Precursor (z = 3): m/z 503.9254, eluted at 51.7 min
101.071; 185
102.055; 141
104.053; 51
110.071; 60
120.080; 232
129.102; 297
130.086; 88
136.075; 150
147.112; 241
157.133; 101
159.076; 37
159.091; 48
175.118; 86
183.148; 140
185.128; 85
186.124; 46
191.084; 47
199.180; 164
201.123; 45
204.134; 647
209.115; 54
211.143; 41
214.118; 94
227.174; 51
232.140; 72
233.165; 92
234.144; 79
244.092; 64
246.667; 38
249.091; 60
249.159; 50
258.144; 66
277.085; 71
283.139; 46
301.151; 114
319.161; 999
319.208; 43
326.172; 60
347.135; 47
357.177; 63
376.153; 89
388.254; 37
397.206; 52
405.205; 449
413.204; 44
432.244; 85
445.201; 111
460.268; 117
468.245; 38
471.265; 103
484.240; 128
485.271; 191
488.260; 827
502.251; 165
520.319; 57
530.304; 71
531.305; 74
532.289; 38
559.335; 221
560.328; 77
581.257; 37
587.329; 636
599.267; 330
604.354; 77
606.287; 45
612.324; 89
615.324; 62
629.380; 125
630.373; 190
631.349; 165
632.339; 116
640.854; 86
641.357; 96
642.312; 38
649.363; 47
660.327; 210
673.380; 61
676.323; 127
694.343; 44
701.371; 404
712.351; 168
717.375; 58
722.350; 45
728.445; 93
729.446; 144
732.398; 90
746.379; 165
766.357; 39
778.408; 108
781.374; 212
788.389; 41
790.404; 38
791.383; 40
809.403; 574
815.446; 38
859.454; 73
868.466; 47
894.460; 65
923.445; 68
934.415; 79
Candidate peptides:
1. RYPAVNPIDSYSK	almost certain, 99%
Modified residues: none
Molecular formula: C68H104N18O21
Backbone bonds with an ion: 10 of 12
Stretches of unproven order: R1-P3
Peak annotations: y1 = 147.112; y2 = 234.144; y3 = 397.206; y4 = 484.240; y5 = 599.267; y6 = 712.351; y7 = 809.403; y7++ = 405.205; y8 = 923.445; b3++ = 209.115; b4 = 488.260; b5 = 587.329; b6 = 701.371; y1-H2O = 129.102; y1-NH3 = 130.086; y5-H2O = 581.257; y6-H2O = 694.343; a4 = 460.268; a5 = 559.335; a6 = 673.380; int(PID) = 326.172; int(PIDS) = 413.204; immonium Y = 136.075

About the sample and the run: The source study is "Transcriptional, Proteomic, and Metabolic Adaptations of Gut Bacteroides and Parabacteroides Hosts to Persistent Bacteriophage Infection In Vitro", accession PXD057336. Digestion: trypsin. Mass spectrometer: Orbitrap Exploris 480. Fragmentation method: HCD.